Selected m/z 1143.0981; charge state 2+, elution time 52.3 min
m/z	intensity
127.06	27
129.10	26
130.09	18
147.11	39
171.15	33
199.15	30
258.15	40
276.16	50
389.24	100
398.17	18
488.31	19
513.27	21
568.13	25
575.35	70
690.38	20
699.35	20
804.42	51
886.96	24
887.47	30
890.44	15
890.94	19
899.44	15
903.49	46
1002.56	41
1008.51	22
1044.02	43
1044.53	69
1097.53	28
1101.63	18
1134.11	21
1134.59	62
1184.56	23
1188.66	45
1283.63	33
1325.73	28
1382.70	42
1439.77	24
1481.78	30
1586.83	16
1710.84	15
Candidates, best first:
* VVAGGEWFNHSVVVNDSVLEK (99%)
PTMs: none
Elemental formula: C103H157N27O32
Theoretical neutral mass: 2284.1488 Da
Precursor mass error: +14.4 ppm
Explained intensity: 93%
Bond coverage: 17 of 20
Observed mass: 2284.182 Da
Order not fixed by the main ion series: G4-E6
Fragment annotation: 147.11 -> y1; 276.16 -> y2; 389.24 -> y3; 488.31 -> y4; 575.35 -> y5; 690.38 -> y6; 804.42 -> y7; 903.49 -> y8; 1002.56 -> y9; 1101.63 -> y10; 1188.66 -> y11; 1325.73 -> y12; 1439.77 -> y13; 1586.83 -> y14; 886.96 -> y15^2; 1008.51 -> y18^2; 1044.02 -> y19^2; 199.15 -> b2; 513.27 -> b6; 699.35 -> b7; 1097.53 -> b10; 1184.56 -> b11; 1283.63 -> b12; 1382.70 -> b13; 1481.78 -> b14; 1710.84 -> b16; 899.44 -> b17^2; 129.10 -> y1-18; 130.09 -> y1-17; 258.15 -> y2-18; 890.44 -> b17-18^2; 890.94 -> b17-17^2; 171.15 -> a2; 1134.59 -> precursor-17^2; 887.47 -> y15^2 13C; 1044.53 -> y19^2 13C

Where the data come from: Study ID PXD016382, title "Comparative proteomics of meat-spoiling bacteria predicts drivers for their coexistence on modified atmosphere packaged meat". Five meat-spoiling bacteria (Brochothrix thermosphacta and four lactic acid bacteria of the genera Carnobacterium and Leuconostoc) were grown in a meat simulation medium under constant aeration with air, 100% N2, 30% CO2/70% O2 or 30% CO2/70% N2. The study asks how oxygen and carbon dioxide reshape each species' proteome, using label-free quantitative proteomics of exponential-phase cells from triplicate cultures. Enzyme: trypsin. The fragmentation method was HCD, and the measurements were made on Q Exactive HF-X.